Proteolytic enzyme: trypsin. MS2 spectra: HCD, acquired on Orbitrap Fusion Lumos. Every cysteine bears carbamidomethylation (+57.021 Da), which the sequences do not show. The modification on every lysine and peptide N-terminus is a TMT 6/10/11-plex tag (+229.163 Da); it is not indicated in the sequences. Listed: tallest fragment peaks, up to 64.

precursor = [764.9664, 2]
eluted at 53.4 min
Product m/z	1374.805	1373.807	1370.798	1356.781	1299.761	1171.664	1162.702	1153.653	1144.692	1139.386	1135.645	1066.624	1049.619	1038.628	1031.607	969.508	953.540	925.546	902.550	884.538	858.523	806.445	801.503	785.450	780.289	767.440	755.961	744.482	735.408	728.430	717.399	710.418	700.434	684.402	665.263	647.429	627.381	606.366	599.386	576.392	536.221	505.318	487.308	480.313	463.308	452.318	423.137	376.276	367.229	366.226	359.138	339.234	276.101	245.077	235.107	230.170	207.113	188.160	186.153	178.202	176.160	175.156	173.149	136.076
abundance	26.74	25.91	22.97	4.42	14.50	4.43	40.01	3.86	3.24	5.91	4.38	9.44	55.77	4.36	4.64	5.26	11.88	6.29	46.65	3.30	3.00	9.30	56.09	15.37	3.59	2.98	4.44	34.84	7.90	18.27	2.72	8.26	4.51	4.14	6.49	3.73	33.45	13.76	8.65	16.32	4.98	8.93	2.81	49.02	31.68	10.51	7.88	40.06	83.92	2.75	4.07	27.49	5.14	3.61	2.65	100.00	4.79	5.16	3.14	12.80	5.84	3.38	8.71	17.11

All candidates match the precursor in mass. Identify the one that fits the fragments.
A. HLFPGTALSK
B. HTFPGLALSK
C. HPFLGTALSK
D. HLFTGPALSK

HLFTGPALSK, candidate D.

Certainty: 99%
Identified fragments: 230.170 [cleaved tag], 339.234 [a1], 367.229 [b1], 376.276 [y1], 452.318 [a2], 463.308 [y2], 480.313 [b2], 576.392 [y3], 599.386 [a3], 627.381 [b3], 647.429 [y4], 700.434 [a4], 710.418 [b4-H2O], 728.430 [b4], 744.482 [y5], 755.961 [parent-H2O^2], 767.440 [b5-H2O], 785.450 [b5], 801.503 [y6], 884.538 [y7-H2O], 902.550 [y7], 925.546 [a7], 953.540 [b7], 1031.607 [y8-H2O], 1038.628 [a8], 1049.619 [y8], 1066.624 [b8], 1135.645 [b9-H2O], 1144.692 [y9-H2O], 1153.653 [b9], 1162.702 [y9]